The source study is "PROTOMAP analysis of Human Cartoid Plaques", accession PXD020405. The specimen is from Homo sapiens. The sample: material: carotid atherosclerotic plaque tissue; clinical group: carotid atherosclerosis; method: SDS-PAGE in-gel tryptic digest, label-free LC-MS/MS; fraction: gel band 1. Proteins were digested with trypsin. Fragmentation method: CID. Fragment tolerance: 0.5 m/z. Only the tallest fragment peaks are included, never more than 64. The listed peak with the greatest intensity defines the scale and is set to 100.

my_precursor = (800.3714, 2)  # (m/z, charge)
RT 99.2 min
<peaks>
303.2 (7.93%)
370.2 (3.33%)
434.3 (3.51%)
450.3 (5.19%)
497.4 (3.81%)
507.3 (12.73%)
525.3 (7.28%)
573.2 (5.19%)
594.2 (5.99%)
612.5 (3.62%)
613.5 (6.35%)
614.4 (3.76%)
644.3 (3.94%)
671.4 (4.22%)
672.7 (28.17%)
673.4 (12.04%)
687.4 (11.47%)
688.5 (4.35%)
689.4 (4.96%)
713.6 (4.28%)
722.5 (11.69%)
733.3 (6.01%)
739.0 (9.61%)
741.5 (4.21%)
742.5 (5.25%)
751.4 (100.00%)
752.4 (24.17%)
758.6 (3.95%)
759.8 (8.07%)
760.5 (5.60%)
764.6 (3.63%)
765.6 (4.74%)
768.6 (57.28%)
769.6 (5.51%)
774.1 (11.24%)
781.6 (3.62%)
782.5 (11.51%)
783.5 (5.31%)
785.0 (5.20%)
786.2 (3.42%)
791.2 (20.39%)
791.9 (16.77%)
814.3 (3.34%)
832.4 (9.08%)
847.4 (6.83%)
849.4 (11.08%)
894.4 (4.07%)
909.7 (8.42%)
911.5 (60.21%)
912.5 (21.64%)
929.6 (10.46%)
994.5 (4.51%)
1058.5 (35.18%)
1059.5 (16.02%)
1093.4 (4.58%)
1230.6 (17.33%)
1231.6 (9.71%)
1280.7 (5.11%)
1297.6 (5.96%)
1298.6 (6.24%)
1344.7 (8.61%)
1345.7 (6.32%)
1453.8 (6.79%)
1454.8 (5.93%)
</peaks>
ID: VGVND(cam)FC(cam)PM(ox)GFGVK 0.60 or VGVND(cam)FC(cam)P(ox)MGFGVK 0.30
Positional isomers that this scan does not fully resolve.
Organism: Homo sapiens | Observed mass: 1598.728 Da
Interpreted peaks, assuming the first:
y3: 303.2
b4: 370.2
y4: 450.3
y5: 507.3
b5-NH3: 525.3
b6-H2O: 671.4
b6: 689.4
y12++: 722.5
y7: 751.4
y7 M+1: 752.4
b7-NH3: 832.4
b7: 849.4
y8-NH3: 894.4
y8: 911.5
y8 M+1: 912.5
b8-NH3: 929.6
y9: 1058.5
y9 M+1: 1059.5
b9: 1093.4
y10: 1230.6
y10 M+1: 1231.6
b11-NH3: 1280.7
b11: 1297.6
y11: 1344.7
y11 M+1: 1345.7
b13: 1453.8
b13 M+1: 1454.8